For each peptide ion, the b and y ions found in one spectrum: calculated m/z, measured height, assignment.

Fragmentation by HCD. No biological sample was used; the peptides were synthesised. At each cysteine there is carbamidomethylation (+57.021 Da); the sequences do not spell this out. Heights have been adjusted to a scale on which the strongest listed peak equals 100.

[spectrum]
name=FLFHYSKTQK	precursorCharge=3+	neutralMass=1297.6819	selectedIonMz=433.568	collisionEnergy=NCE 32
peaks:
147.113 (15) y1
261.160 (15) b2
275.171 (7) y2
376.219 (20) y3
377.708 (3) y6++
446.238 (100) y7++
462.242 (3) b7++
504.314 (8) y4
512.766 (1) b8++
519.772 (54) y8++
545.287 (2) b4
576.314 (26) y9++
591.346 (32) y5
754.409 (75) y6
891.468 (13) y7

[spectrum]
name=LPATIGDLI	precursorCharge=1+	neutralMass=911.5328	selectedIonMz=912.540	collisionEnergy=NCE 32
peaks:
211.144 (21) b2
245.186 (12) y2
282.181 (18) b3
383.229 (100) b4
417.234 (7) y4
496.313 (33) b5
530.318 (11) y5
553.334 (11) b6
631.366 (12) y6
668.361 (89) b7
781.445 (31) b8
799.456 (32) y8

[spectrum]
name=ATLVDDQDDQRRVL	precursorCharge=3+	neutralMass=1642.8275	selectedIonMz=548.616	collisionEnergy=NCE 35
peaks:
132.102 (21) y1
173.092 (17) b2
286.176 (4) b3
336.219 (28) y5++
387.271 (4) y3
393.733 (19) y6++
451.246 (3) y7++
515.275 (42) y8++
572.789 (38) y9++
630.302 (74) y10++
671.431 (4) y5
679.837 (100) y11++
736.379 (58) y12++
786.902 (7) y13++

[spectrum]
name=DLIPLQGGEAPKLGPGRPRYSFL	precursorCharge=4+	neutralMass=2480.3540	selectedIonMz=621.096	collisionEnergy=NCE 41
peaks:
132.102 (16) y1
229.118 (84) b2
279.170 (2) y2
342.202 (7) b3
464.270 (1) y12+++
496.621 (7) y13+++
520.300 (4) y14+++
546.801 (3) y9++
575.312 (17) y10++
601.328 (9) y17+++
631.854 (19) y11++
644.015 (5) y18+++
681.709 (2) y19+++
685.367 (2) y5
695.901 (9) y12++
714.060 (3) y20+++
744.428 (51) y13++
779.946 (37) y14++
782.420 (12) y6
844.468 (7) y15++
872.978 (18) y16++
901.489 (100) y17++
965.518 (67) y18++
1022.060 (19) y19++
1149.616 (2) y10

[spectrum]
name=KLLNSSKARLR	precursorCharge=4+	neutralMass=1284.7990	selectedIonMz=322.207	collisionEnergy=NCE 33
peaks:
175.119 (100) y1
242.186 (10) b2
258.174 (24) y4++
288.203 (23) y2
322.222 (56) y5++
355.270 (10) b3
365.738 (66) y6++
409.254 (80) y7++
466.275 (97) y8++
515.341 (7) y4
522.817 (41) y9++
730.468 (8) y6
817.500 (6) y7